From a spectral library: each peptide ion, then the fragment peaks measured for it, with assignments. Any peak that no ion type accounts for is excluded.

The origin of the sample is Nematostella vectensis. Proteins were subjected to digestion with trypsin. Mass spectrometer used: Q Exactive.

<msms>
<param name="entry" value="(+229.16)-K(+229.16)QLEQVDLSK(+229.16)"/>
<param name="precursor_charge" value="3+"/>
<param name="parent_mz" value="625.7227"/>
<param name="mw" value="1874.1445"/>
<m_z>101.071 230.169 376.274 463.306 559.431 576.389 587.426 619.716 691.415 715.483 790.484 800.573 828.567 918.542 929.615 957.610 1047.584 1057.673 1085.667 1156.741 1184.735 1299.761 1412.845</m_z>
<rel_int>8 88 30 45 10 50 17 15 55 34 20 31 25 12 31 74 11 35 92 10 28 100 13</rel_int>
<annotation>"immonium Q" "whole tag" "y1" "y2" "a1" "y3" "b1" "precursor-H2O 3+" "y4" "b2" "y5" "a3" "b3" "y6" "a4" "b4" "y7" "a5" "b5" "a6" "b6" "b7" "b8"</annotation>
</msms>
Estimated probability: 99%

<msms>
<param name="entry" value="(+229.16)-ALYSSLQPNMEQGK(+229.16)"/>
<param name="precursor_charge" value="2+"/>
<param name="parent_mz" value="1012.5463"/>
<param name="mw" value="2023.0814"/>
<m_z>230.169 273.211 301.206 376.274 386.294 414.290 433.296 544.325 549.357 561.353 577.353 664.383 690.396 733.405 751.415 821.436 836.503 846.490 864.498 964.563 992.557 1015.508 1032.530 1143.567 1160.588 1447.733</m_z>
<rel_int>100 21 67 23 15 61 36 8 11 29 39 23 17 12 36 11 9 10 27 12 48 7 92 13 9 9</rel_int>
<annotation>"whole tag" "a1" "b1" "y1" "a2" "b2" "y2" "y3-NH3" "a3" "y3" "b3" "b4" "y4" "b5-H2O" "b5" "y5" "a6" "b6-H2O" "b6" "a7" "b7" "y7-NH3" "y7" "y8-NH3" "y8" "y11"</annotation>
</msms>
Estimated probability: 99%

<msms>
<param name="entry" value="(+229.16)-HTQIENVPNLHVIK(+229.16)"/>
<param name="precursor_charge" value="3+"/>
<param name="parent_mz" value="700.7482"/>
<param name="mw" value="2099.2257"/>
<m_z>110.071 209.139 212.102 230.169 237.134 325.185 367.227 376.274 489.358 561.312 578.322 588.425 596.333 681.421 709.416 725.484 838.458 838.567 952.501 1023.574 1049.662 1051.569 1262.663 1375.745</m_z>
<rel_int>70 14 47 56 15 18 17 62 100 9 9 69 47 12 29 60 44 10 95 16 47 58 7 9</rel_int>
<annotation>"immonium H" "int HV-CO" "int PN" "whole tag" "int HV" "int PNL" "b1" "y1" "y2" "int PNLHV" "b3-H2O" "y3" "b3" "a4" "b4" "y4" "b5" "y5" "b6" "a7" "y7" "b7" "b9" "b10"</annotation>
</msms>
Estimated probability: 99%